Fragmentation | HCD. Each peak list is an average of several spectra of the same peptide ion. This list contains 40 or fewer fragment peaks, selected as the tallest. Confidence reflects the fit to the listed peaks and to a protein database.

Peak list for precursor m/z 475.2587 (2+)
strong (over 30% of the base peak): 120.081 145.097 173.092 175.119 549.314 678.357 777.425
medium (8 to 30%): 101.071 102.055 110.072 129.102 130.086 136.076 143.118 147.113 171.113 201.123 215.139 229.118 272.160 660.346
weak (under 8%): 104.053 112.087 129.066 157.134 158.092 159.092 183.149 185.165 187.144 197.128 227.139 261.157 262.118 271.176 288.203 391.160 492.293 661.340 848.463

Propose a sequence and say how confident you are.
TAVEGGFLR (99%)

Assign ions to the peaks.
175.119,y1
288.203,y2
492.293,y4
549.314,y5
678.357,y6
777.425,y7
848.463,y8
173.092,b2
272.160,b3
158.092,y1-NH3
271.176,y2-NH3
660.346,y6-H2O
145.097,a2
143.118,internal AV-CO
171.113,internal AV
201.123,internal VE-CO
229.118,internal VE
261.157,internal FL
262.118,internal GGF
391.160,internal EGGF
102.055,Imm-E
112.087,Imm-R-NH3
120.081,Imm-F
661.340,y6-H2O isotope

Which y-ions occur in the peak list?
y1, y2, y4, y5, y6, y7 and y8.

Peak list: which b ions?
b2 and b3.

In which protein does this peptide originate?
UDP-N-acetyl-D-mannosamine dehydrogenase (wecC, P27829), residues 60 to 68.

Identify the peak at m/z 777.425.
It is y7 at m/z 777.425: the last 7 residues (VEGGFLR), charge 1+.